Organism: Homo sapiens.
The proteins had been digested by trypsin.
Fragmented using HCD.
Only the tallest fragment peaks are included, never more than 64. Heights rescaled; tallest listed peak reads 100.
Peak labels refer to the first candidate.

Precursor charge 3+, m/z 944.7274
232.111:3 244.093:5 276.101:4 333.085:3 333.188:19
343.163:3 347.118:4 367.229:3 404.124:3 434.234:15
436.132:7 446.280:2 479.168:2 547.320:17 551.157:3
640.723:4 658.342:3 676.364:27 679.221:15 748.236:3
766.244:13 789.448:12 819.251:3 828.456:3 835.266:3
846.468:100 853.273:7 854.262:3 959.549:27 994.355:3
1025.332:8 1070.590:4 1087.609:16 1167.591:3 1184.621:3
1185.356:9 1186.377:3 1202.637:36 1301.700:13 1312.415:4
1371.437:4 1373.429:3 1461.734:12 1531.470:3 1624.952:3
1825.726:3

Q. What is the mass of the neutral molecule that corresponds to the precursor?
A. 2831.160 Da, where the mass equals 3 times (m/z − 1.00728).

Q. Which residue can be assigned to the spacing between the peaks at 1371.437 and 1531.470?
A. The peaks are 160.033 apart, matching cysteine (C) with carbamidomethylation with residue mass 160.031.

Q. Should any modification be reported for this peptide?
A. Yes; oxidation on M1, carbamidomethylation on C3, carbamidomethylation on C10 and carbamidomethylation on C12.

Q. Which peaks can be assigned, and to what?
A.
333.188	y3
434.234	y4
547.320	y5
676.364	y6
789.448	y7
846.468	y8
959.549	y9
1087.609	y10
1202.637	y11
1301.700	y12
1461.734	y13
276.101	b2
436.132	b3
551.157	b4
679.221	b5
766.244	b6
853.273	b7
1025.332	b9
1185.356	b10
1371.437	b11
1531.470	b12
828.456	y8-H2O
1070.590	y10-NH3
1184.621	y11-H2O
748.236	b6-H2O
835.266	b7-H2O
244.093	internal DQ
333.085	internal GDC(cam)
343.163	internal VDQ
347.118	internal C(cam)W
404.124	internal QC(cam)D

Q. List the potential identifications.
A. M(ox)QC(cam)DQSSGDC(cam)WC(cam)VDQLGLELTGTR
P(correct): 99%
Alternative assignments: none